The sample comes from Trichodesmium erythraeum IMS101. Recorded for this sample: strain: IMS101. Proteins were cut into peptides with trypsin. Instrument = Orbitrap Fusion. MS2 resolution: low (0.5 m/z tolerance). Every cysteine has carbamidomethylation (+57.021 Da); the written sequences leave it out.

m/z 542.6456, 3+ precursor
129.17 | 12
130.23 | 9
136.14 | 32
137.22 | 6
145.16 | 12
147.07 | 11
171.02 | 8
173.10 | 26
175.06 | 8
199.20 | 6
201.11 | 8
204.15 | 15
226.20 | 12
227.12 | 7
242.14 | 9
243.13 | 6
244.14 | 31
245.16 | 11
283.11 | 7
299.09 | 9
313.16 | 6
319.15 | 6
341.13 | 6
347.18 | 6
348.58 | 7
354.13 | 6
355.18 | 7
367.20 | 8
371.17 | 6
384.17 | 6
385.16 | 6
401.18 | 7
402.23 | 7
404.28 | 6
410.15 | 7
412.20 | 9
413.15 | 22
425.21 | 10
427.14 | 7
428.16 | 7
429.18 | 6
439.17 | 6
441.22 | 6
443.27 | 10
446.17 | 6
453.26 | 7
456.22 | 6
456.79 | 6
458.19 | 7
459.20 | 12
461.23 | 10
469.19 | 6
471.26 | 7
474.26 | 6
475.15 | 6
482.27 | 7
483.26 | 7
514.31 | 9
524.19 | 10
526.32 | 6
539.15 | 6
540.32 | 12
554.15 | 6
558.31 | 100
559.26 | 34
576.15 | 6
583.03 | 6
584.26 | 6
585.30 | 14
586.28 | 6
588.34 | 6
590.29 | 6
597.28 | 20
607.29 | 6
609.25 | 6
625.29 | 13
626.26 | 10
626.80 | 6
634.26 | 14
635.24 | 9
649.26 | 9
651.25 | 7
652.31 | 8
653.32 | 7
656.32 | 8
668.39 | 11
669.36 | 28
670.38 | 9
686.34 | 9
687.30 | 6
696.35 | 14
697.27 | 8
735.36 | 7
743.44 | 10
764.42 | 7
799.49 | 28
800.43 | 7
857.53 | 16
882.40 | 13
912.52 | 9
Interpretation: TAAAAGVTAIIQPGGSLK
P(correct): 99%
Chemical formula: C71H124N20O23
Calculated mass: 1624.9148 Da
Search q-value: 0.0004
Measured neutral mass: 1624.915 Da
Peaks accounted for: a2 145.16 | y1 147.07 | b2 173.10 | b3-H2O 226.20 | b3 244.14 | y3 347.18 | y4 404.28 | b6-H2O 425.21 | b6 443.27 | y9²⁺ 456.79 | y5 461.23 | a7 514.31 | b7-H2O 524.19 | y6-H2O 540.32 | y6 558.31 | y6 iso1 559.26 | b8-H2O 625.29 | y7-H2O 668.39 | y7-NH3 669.36 | y7-NH3 iso1 670.38 | y7 686.34 | b9-H2O 696.35 | b9-H2O iso1 697.27 | y8 799.49 | y8 iso1 800.43 | y9 912.52